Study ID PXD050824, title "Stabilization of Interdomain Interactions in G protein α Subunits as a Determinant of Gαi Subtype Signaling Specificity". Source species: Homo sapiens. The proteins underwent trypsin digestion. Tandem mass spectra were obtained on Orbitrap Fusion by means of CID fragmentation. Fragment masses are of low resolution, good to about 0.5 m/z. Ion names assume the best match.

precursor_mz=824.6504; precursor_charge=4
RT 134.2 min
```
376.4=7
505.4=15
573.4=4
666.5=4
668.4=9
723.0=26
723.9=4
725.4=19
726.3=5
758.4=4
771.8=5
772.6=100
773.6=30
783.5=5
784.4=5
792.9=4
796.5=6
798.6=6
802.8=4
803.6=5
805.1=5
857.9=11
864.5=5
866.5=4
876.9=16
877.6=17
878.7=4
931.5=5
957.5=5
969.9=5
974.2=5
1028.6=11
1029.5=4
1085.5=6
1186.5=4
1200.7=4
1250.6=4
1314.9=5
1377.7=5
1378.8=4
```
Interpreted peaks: 376.4 -> y1; 505.4 -> y2; 573.4 -> b8 2+; 666.5 -> b9 2+; 668.4 -> y3; 723.0 -> b10 2+; 725.4 -> y4; 726.3 -> y4 M+1; 772.6 -> b11 2+; 796.5 -> y5; 876.9 -> y13 2+; 877.6 -> b13 2+; 931.5 -> a6; 1186.5 -> b18 2+; 1250.6 -> b19 2+; 1314.9 -> b21 2+
Putative peptide: (+229.16)-M(+15.99)HC(+57.02)AVDGEWLVPIGQC(+57.02)LC(+57.02)QAGYEK(+229.16), confident, 99%
PTMs: a TMT 6/10/11-plex tag on the N-terminus, oxidation on M1, carbamidomethylation on C3, carbamidomethylation on C16, carbamidomethylation on C18 and a TMT 6/10/11-plex tag on K24 | Molecular formula: C137[13C]8H225N35[15N]2O42S4 | Calculated monoisotopic mass: 3294.5700 Da | Matched intensity: 62% | Bond coverage: 11 of 23 | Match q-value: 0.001 | From protein: Ephrin type-A receptor 2 (EPHA2, P29317) | Position in protein: 245-268 | Organism: Homo sapiens | Measured neutral mass: 3294.572 Da | Stretches of unproven order: M1-E8, P12-I13, G14-C18